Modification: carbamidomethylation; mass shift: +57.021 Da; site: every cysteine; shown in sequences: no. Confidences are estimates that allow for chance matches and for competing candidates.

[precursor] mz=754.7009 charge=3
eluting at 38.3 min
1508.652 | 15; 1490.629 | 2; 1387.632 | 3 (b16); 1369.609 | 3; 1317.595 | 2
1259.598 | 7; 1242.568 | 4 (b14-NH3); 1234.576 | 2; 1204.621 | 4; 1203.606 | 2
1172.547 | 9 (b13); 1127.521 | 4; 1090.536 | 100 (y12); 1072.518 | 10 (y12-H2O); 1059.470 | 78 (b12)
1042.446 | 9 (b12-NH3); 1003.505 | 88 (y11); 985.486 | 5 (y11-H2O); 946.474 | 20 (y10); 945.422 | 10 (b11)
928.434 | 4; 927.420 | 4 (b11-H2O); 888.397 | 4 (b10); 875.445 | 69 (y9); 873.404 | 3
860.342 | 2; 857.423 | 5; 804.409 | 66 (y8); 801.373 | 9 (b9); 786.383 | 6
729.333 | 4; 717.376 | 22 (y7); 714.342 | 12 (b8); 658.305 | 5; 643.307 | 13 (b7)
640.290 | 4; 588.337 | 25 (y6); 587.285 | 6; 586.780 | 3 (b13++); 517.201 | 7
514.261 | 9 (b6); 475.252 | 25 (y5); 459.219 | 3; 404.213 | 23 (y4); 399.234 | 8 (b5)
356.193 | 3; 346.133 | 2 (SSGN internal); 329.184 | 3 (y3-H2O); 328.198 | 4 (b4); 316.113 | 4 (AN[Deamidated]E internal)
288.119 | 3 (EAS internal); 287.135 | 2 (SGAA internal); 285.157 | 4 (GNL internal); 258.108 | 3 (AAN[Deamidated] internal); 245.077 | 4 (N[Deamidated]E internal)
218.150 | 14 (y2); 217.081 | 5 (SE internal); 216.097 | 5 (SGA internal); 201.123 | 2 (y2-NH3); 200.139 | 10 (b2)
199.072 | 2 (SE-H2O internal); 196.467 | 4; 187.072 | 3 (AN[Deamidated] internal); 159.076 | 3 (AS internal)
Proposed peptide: AKGAAN[Deamidated]EASSGNLSGAASELAGEAK
Assignment confidence: almost certain, 99%
PTMs: deamidation on N6; Chemical formula: C91H152N28O39; Share of listed intensity explained: 88%; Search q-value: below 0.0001; Protein: LEA domain protein (SMACR_05938, A0A8S8ZK75); Residues: 204-228

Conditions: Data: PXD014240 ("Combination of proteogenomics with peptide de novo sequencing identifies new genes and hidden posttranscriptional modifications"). The sample was sourced from Sordaria macrospora. Digestion: trypsin.